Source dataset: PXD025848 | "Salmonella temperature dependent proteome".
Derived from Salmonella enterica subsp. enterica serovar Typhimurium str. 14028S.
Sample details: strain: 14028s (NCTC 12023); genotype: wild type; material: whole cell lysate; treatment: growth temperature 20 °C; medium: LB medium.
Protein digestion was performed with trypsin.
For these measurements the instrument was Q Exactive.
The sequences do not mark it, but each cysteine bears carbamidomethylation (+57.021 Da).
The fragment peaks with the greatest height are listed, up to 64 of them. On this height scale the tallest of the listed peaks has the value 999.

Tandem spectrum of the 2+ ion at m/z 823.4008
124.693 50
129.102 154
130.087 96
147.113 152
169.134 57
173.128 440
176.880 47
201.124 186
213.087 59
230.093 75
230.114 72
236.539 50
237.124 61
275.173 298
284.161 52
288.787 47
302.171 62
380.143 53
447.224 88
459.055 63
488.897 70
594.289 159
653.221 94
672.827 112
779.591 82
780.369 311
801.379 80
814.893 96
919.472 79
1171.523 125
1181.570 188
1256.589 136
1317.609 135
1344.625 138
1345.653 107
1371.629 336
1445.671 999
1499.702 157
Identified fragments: 129.102 (y1-H2O) | 130.087 (y1-NH3) | 147.113 (y1) | 173.128 (a2) | 201.124 (b2) | 275.173 (y3) | 284.161 (b3-H2O) | 302.171 (b3) | 380.143 (internal TYD) | 447.224 (b4-H2O) | 672.827 (y11++) | 814.893 (precursor-NH3++) | 919.472 (y8) | 1181.570 (y10) | 1256.589 (b10) | 1344.625 (y11) | 1371.629 (b11) | 1445.671 (y12) | 1499.702 (b13)
Putative IDs: {"TVTYDFERLMDGAK": "99%"}
Molecular formula: C72H112N18O24S
Share of listed intensity explained: 69%
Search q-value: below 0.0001
Measured neutral mass: 1644.787 Da
Order not shown by the fragments: T1-V2, D5-F6, E7-M10, G12-A13